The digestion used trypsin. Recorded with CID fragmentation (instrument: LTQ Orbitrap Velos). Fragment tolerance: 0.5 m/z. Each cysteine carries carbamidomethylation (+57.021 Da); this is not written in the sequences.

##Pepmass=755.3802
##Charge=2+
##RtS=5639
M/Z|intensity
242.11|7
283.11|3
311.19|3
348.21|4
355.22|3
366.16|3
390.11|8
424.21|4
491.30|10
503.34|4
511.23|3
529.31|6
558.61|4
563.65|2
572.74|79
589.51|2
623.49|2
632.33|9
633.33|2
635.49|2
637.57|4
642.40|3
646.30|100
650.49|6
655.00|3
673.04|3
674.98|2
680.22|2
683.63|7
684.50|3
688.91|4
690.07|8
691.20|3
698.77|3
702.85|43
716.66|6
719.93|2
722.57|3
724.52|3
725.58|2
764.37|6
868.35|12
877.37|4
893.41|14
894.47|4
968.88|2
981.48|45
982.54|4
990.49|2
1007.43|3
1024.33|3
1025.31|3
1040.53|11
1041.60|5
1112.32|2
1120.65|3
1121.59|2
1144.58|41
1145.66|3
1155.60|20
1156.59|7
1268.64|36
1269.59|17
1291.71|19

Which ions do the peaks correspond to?
y3 +NEK: 390.11
y4 +I: 503.34
y5 +F: 650.49
y6 +N: 764.37
y7 +E: 893.41
y8 +F: 1040.53
y9 +D: 1155.60
y10 +I: 1268.64
b2 +IQ: 242.11
b3 +I: 355.22
b8: 1007.43
b9 +I: 1120.65
y5-H2O: 632.33
y11-H2O^2: 690.07
b8-NH3: 990.49
y7 M+1: 894.47
y8 M+1: 1041.60
b9 M+1: 1121.59
y9 M+1: 1156.59
y10 M+1: 1269.59

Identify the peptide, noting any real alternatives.
#1 IQIDFENFINEK: 99%